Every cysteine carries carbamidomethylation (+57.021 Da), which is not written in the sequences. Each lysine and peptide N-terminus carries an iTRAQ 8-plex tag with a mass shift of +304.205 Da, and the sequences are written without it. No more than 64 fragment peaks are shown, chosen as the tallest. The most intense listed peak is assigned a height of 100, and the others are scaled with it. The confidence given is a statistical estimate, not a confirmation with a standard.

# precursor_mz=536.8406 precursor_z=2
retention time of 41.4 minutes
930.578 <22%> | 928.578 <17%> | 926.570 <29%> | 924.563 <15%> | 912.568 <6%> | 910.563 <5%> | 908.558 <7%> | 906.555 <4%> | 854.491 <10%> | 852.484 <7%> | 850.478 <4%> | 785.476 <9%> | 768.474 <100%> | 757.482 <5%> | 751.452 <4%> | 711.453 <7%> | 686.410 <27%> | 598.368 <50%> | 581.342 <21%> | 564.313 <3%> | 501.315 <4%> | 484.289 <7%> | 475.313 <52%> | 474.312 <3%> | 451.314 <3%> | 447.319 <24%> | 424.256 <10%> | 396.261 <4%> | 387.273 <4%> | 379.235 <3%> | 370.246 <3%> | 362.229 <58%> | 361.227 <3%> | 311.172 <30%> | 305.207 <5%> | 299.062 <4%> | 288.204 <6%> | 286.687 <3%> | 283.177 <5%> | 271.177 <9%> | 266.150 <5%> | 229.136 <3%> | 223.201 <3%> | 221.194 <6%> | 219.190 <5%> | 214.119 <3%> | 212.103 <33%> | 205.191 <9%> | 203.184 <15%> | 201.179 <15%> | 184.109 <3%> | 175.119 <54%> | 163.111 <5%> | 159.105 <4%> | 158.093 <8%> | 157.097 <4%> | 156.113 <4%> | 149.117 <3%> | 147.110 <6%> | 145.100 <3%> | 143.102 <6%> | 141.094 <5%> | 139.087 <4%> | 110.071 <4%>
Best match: GIPNVLR
Conf.: 90%
Other contenders: GLPNVLR - 5%
The sequence fits with Ile and with Leu.
Bond coverage: 6 of 6
Observed mass: 1071.667 Da
Ion assignments, taking the likeliest candidate: y_1 (175.119); y_2 (288.204); y_3 (387.273); y_4 (501.315); y_5 (598.368); y_6 (711.453); b_1 (362.229); b_2 (475.313); b_4 (686.410); b_5 (785.476); y_1-NH3 (158.093); y_2-NH3 (271.177); y_3-NH3 (370.246); y_4-NH3 (484.289); y_5-NH3 (581.342); a_2 (447.319); int(PN-CO) (184.109); int(PN) (212.103); int(NV) (214.119); int(PNV) (311.172); int(IPNV) (424.256)

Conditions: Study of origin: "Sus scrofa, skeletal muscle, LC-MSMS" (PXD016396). Taxonomy: Sus scrofa domesticus. Sample details: run type: fraction series; strain: Duroc x Landrace x Large White crossbred; material: longissimus dorsi skeletal muscle; multiplexed diets: control (1.31% lysine), lysine deficiency (0.83% lysine), lysine rescue, pooled reference; fraction: 10. Proteolysis: trypsin. The measurements used Orbitrap Fusion as the mass spectrometer and HCD for fragmentation.